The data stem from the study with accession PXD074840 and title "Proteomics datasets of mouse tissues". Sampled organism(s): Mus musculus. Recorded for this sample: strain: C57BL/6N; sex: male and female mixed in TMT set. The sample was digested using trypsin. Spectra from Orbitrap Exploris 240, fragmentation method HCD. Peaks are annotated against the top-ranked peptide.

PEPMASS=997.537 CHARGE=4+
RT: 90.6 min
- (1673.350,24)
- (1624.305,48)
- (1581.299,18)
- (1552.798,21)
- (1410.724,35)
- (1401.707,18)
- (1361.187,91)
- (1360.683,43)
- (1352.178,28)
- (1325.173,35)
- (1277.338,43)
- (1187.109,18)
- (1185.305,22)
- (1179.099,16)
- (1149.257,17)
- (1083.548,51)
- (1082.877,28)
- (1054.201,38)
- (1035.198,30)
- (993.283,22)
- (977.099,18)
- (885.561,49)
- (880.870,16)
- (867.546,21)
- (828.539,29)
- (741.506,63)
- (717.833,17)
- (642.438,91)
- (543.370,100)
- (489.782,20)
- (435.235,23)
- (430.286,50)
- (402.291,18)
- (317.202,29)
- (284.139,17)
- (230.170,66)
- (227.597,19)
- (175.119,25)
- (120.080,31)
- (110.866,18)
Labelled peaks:
120.080: immonium F
175.119: y1
230.170: tag ion
284.139: int PW
317.202: b1
402.291: a2
430.286: b2
435.235: y3
489.782: y6++
543.370: b3
642.438: b4
741.506: b5
828.539: b6
867.546: b7-H2O
885.561: b7
993.283: precursor-NH3++++
1082.877: y26+++
1187.109: y18++
1325.173: y20++
1352.178: y21-NH3++
1360.683: y21++
1361.187: y21++ isotope
1401.707: y22-NH3++
1673.350: y27++
Putative peptide: [+229.1629]-SLIVVSGPWVAFEQSAFRGEMFVLEK[+229.1629]GEYPR
Confidence: strong
Modifications: a TMT 6/10/11-plex tag on the N-terminus and a TMT 6/10/11-plex tag on K26
Theoretical neutral mass: 3986.1170 Da
Backbone bonds with an ion: 13 of 30
Protein: Beta-crystallin B1 (Crybb1, Q9WVJ5)